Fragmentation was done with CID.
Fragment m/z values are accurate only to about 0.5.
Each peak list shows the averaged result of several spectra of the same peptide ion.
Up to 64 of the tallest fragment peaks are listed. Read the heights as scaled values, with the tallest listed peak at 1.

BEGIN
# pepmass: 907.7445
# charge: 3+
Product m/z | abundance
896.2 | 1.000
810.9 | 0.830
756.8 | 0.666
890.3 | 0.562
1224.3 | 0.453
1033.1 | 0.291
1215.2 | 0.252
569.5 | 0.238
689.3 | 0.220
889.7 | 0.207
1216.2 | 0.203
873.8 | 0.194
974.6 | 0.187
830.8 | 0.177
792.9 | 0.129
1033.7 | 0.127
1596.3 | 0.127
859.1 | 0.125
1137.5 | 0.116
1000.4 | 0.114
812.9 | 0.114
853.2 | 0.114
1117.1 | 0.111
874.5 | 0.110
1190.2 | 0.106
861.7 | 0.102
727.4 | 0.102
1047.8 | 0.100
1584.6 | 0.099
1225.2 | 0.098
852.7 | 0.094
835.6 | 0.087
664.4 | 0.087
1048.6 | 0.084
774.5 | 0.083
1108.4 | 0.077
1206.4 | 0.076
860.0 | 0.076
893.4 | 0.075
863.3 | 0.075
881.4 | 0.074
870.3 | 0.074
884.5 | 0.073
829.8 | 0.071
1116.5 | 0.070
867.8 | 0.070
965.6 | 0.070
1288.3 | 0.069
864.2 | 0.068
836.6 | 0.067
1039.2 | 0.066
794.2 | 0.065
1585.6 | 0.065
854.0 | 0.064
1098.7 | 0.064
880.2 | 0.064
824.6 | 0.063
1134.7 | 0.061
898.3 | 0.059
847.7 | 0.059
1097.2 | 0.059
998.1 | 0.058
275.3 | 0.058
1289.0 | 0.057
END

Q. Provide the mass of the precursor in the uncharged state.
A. 2720.212 Da. Working: subtract the proton mass 1.00728 from the m/z, then multiply by 3.

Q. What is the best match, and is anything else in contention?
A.
1) LTQFHFHWGNSNDHGSEHTVDGAK - confident

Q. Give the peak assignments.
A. 275.3 (y3+), 1000.4 (y10+), 1137.5 (y11+), 569.5 (y11++), 812.9 (y16++), 974.6 (y18++), 1047.8 (y19++), 1116.5 (y20++), 1190.2 (y21++), 870.3 (y23+++), 774.5 (b6+), 1584.6 (b13+), 792.9 (b13++), 861.7 (b14++), 890.3 (b15++), 998.1 (b17++), 1224.3 (b21++), 835.6 (b22+++), 1288.3 (b23++), 859.1 (b23+++), 965.6 (y18-H2O++), 893.4 (b7-H2O+), 1215.2 (b21-H2O++), 727.4 (y7+ or y14++), 1585.6 (b13+ isotope)

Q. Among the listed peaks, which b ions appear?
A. b6, b13, b14, b15, b17, b21, b22 and b23.

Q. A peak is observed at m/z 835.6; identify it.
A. The peak at m/z 835.6 is assigned to b22+++, which represents the first 22 residues (LTQFHFHWGNSNDHGSEHTVDG), charge 3+.

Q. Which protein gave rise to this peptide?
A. Carbonic anhydrase 1 (Ca1, B0BNN3), residues 91 to 114.